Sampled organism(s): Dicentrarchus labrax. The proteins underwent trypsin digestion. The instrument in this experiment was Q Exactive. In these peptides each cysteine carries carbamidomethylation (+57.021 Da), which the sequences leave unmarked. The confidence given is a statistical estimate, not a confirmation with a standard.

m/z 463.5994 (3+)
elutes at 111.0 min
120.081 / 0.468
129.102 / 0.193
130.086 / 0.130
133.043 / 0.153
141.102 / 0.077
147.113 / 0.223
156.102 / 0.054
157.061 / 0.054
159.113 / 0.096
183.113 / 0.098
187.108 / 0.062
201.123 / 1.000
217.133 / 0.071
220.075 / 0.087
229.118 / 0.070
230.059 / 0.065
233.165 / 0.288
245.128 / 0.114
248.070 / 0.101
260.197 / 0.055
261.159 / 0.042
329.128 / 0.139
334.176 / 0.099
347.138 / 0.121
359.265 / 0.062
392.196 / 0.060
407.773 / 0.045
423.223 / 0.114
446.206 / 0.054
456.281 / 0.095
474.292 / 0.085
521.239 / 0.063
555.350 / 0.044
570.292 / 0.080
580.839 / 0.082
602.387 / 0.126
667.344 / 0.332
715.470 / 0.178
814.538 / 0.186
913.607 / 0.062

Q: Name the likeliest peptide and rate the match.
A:
1. DLCSVVIKDVLK (confidence 99%)

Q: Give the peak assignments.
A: 129.102 is y(1)-H2O; 130.086 is y(1)-NH3; 133.043 is C(cam) immonium; 147.113 is y(1); 159.113 is SV-CO internal; 187.108 is SV internal; 201.123 is a(2); 220.075 is CS-CO internal; 229.118 is b(2); 230.059 is CS-H2O internal; 248.070 is CS internal; 260.197 is y(2); 329.128 is CSV-H2O internal; 347.138 is CSV internal; 359.265 is y(3); 407.773 is y(7)++; 446.206 is CSVV internal; 456.281 is y(4)-H2O; 474.292 is y(4); 580.839 is y(10)++; 602.387 is y(5); 715.470 is y(6); 814.538 is y(7); 913.607 is y(8)

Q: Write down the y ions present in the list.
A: y1, y2, y3, y4, y5, y6, y7, y8 and y10.

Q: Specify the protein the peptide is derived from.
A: Acetyl-CoA acetyltransferase 2 (A0A8C4HIF5), residues 61 to 72; the same sequence is also encoded elsewhere (other genes: 7).